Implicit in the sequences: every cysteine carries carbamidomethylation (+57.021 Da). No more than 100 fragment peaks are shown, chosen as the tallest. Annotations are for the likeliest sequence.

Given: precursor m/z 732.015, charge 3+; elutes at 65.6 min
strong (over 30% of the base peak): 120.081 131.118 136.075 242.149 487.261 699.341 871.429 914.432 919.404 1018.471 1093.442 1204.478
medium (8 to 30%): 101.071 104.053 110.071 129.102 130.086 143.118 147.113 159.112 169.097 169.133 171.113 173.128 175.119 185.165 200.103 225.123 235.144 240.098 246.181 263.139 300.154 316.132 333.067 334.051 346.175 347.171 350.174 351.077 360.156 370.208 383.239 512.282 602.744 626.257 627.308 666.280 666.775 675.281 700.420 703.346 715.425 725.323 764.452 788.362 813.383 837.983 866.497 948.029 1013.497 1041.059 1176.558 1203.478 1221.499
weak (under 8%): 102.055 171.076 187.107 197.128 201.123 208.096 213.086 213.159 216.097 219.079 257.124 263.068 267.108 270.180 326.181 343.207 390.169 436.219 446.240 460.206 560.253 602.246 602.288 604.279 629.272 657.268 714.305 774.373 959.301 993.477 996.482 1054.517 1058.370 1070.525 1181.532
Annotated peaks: 175.119 [y1+ +R], 343.207 [y3+ +PA], 487.261 [y5+ +GS], 602.288 [y6+ +D], 699.341 [y7+ +P], 350.174 [y7++], 813.383 [y8+ +N], 914.432 [y9+ +T], 1013.497 [y10+ +V], 1176.558 [y11+ +Y], 169.097 [b2+ +PA], 316.132 [b3+ +M(ox)], 560.253 [b5+ +PF], 675.281 [b6+ +D], 788.362 [b7+ +L], 919.404 [b8+ +M], 1018.471 [b9+ +V], 1181.532 [b10+ +Y], 326.181 [y3-NH3+], 996.482 [y10-NH3+], 657.268 [b6-H2O+], 360.156 [internal PFD], 604.279 [internal PFDLM], 703.346 [internal PFDLMV], 104.053 [imm. M], 120.081 [imm. F], 136.075 [imm. Y]
Sequences that fit: {"PAM(ox)PFDLMVYVTNPDGSPAR": "98%"}
Matched intensity: 40%
Protein's organism: Bos taurus
Measured neutral mass: 2193.023 Da
Order not fixed by the main ion series: P1-A2, P4-F5, G16-S17, P18-A19

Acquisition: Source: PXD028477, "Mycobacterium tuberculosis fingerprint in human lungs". The study covers Homo sapiens and Mycobacterium tuberculosis H37Rv. Sample details: material: exhaled breath condensate; extract: total protein, trypsin digest. Protease for the digest: trypsin. The peptides were measured on Q Exactive HF-X.